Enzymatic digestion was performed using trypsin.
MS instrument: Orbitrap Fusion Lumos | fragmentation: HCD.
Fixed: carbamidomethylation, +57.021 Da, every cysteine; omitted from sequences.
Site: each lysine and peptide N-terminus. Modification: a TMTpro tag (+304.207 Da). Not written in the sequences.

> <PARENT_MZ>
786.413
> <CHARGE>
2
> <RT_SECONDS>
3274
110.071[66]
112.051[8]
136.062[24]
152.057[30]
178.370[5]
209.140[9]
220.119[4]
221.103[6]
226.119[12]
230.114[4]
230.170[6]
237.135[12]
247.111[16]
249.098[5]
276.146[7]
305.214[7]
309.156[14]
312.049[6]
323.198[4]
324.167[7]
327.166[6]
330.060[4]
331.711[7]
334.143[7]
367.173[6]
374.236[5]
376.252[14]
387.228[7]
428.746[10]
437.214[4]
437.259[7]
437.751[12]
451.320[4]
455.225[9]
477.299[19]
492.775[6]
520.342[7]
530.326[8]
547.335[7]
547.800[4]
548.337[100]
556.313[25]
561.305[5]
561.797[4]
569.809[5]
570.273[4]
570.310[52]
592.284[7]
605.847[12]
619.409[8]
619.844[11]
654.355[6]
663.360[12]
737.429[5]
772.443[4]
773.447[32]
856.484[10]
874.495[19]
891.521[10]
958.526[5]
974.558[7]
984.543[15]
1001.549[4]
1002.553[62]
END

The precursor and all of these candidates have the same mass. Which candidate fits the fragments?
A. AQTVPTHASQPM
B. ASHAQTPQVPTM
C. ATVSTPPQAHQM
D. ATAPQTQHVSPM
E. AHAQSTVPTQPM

Answer: D
For the b and y ions, the match counts are 3 for A, 1 for B, 3 for C, 12 for D and 3 for E.

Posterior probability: 0.99
Interpreted peaks:
immonium H: 110.071
HV-CO internal: 209.140
PQ internal: 226.119
QT internal: 230.114
HV internal: 237.135
y(2): 247.111
tag ion: 305.214
PQT-H2O internal: 309.156
HVS internal: 324.167
PQT internal: 327.166
y(3): 334.143
TQH internal: 367.173
b(1): 376.252
PQTQ internal: 455.225
b(2): 477.299
a(3): 520.342
b(3)-H2O: 530.326
b(3): 548.337
b(8)-H2O++: 561.305
b(8)-NH3++: 561.797
y(5): 570.273
b(8)++: 570.310
PQTQH internal: 592.284
b(9)++: 619.844
b(10)-H2O++: 654.355
b(10)++: 663.360
b(5): 773.447
b(6)-H2O: 856.484
b(6): 874.495
a(7): 974.558
b(7)-H2O: 984.543
b(7): 1002.553